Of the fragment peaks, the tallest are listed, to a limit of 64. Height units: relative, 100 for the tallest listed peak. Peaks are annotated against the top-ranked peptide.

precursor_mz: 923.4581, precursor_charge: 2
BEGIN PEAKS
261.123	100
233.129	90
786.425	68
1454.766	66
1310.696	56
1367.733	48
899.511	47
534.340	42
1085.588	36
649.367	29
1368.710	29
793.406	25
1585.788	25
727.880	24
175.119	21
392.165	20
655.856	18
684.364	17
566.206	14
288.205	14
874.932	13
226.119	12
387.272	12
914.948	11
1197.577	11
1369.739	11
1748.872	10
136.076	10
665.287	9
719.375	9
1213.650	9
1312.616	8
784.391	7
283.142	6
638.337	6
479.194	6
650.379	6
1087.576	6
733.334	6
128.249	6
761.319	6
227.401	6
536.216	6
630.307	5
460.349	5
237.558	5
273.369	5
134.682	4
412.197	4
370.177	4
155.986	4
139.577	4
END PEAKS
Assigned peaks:
* 136.076 = imm. Y
* 175.119 = y1
* 226.119 = internal-PQ
* 233.129 = a2
* 261.123 = b2
* 283.142 = internal-GPQ
* 288.205 = y2
* 387.272 = y3
* 392.165 = b3
* 412.197 = internal-PQW
* 479.194 = b4
* 534.340 = y4
* 536.216 = b5
* 649.367 = y5
* 655.856 = y10++
* 684.364 = y11++
* 719.375 = y12-NH3++
* 727.880 = y12++
* 784.391 = y13-H2O++
* 786.425 = y6
* 793.406 = y13++
* 874.932 = y14++
* 899.511 = y7
* 914.948 = precursor-NH3++
* 1085.588 = y8
* 1213.650 = y9
* 1310.696 = y10
* 1367.733 = y11
* 1454.766 = y12
* 1585.788 = y13
* 1748.872 = y14
Possible sequences: {"PYMSGPQWLHDFVLR": "99%"}
Monoisotopic mass: 1844.9032 Da
Precursor error: -0.8 ppm
Bonds covered: 14 of 14
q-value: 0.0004
Source protein: UDP-N-acetylmuramate--L-alanyl-gamma-D-glutamyl-meso-2,6-diaminoheptandioate ligase (mpl, P37773)
Location: 87-101
Measured neutral mass: 1844.902 Da
Peptide ends: one end was not made by the enzyme

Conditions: The study's record names Escherichia coli and Saccharomyces cerevisiae. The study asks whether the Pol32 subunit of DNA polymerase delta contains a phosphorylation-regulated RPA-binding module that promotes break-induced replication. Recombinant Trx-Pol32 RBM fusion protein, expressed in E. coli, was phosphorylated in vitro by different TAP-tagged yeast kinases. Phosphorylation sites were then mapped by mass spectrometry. Sample conditions: material: recombinant Trx-Pol32 RBM (aa 248-264) fusion protein expressed in E. coli; treatment: in vitro kinase reaction with TAP-tagged Cka2. Peptides were produced with trypsin as the protease. These are HCD spectra acquired on Orbitrap Exploris 480.